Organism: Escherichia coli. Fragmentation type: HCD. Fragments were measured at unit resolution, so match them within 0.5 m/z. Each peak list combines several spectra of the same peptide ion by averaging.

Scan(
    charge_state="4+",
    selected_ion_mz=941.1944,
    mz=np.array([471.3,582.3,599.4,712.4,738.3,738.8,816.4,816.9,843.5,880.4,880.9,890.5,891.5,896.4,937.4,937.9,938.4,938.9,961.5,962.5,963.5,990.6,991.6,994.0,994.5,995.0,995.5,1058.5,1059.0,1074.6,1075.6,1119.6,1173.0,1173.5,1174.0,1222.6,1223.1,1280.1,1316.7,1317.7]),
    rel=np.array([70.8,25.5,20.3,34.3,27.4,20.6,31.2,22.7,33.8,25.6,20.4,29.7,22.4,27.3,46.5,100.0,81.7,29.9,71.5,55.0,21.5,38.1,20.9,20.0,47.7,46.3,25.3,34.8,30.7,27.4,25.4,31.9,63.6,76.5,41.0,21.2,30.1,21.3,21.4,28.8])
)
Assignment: MFNRPN[Deamidated]RN[Deamidated]DVDDGVQDIQNDVN[Deamidated]QLADSLESVLK, probability 0.15; MFN[Deamidated]RPNRN[Deamidated]DVDDGVQDIQNDVN[Deamidated]QLADSLESVLK, probability 0.15; MFN[Deamidated]RPN[Deamidated]RNDVDDGVQDIQNDVN[Deamidated]QLADSLESVLK, probability 0.15; MFNRPNRN[Deamidated]DVDDGVQDIQN[Deamidated]DVN[Deamidated]QLADSLESVLK, probability 0.10; something else, probability 0.45
Positional isomers that this scan does not fully resolve.
Assigned peaks (first sequence): b16^2 at 938.4, b20^2 at 1173.5, y9 at 961.5, y9 M+1 at 962.5, b17^2 at 995.0, b18^2 at 1059.0, b21^2 at 1223.1, y8 at 890.5, y12 at 1317.7, y10 at 1074.6, b14^2 at 816.9, b12^2 at 738.8, b15^2 at 880.9